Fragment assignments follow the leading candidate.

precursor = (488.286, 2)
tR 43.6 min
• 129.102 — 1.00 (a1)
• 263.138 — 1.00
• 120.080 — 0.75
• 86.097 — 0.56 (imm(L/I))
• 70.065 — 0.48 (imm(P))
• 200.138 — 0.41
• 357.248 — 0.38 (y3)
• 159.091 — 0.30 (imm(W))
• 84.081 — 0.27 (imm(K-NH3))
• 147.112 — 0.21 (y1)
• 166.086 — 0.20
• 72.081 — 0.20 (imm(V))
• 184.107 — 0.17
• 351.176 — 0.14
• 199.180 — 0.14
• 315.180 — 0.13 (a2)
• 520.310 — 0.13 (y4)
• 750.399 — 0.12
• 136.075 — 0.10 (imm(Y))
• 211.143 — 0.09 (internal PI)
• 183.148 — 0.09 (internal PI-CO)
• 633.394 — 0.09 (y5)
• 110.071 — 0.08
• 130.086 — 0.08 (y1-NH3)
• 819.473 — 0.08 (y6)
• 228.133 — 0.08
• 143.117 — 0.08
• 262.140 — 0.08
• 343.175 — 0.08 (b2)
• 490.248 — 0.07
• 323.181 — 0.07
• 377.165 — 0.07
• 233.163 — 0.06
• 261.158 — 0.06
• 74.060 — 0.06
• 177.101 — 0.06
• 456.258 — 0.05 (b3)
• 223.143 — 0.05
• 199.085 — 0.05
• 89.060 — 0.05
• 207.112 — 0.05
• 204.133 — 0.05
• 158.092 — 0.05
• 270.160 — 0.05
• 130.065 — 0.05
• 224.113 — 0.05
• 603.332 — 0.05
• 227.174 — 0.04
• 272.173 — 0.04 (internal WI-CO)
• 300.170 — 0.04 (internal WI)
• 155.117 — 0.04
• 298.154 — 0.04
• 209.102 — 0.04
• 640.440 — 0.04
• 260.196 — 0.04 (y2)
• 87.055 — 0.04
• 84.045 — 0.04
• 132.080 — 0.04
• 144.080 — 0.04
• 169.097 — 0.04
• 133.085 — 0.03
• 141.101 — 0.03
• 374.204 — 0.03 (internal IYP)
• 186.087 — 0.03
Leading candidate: (cam)-VWIYPIK
Confidence: good
Calculated mass: 974.5589 Da
Intensity explained: 49%
Cleavages seen: 6 of 6
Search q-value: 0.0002
Residues the ladder does not order: none

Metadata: Conditions of this sample: material: liver. Proteins were subjected to digestion with trypsin. Precursors were fragmented using HCD.